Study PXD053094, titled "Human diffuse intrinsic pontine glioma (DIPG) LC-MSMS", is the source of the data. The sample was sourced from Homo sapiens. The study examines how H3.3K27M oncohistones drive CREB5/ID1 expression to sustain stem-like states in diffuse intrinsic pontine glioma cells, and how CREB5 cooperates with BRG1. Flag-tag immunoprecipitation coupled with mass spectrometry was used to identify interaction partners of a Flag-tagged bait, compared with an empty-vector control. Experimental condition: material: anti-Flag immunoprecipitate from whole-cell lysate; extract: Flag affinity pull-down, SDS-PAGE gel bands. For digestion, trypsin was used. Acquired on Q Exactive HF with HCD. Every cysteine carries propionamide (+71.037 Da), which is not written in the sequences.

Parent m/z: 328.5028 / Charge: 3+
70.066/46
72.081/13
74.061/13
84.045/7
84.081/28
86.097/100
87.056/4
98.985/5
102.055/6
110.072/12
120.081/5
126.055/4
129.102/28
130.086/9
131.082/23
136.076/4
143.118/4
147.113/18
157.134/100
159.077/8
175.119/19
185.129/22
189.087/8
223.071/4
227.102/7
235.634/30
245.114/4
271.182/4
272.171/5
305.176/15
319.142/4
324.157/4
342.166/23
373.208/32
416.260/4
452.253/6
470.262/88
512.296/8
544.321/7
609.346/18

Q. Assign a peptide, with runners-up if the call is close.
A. SASEPSLHR (confidence 95%)

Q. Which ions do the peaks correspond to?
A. {"P immonium": 70.066, "E-H2O immonium": 84.045, "L/I immonium": 86.097, "E immonium": 102.055, "H immonium": 110.072, "a(2)+": 131.082, "b(2)+": 159.077, "y(1)+": 175.119, "y(5)++": 305.176, "y(4)+": 512.296, "y(5)+": 609.346}

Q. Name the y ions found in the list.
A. y1, y4 and y5.

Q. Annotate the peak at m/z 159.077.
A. Identity of m/z 159.077: b(2)+ - the first 2 residues (SA), charge 1+.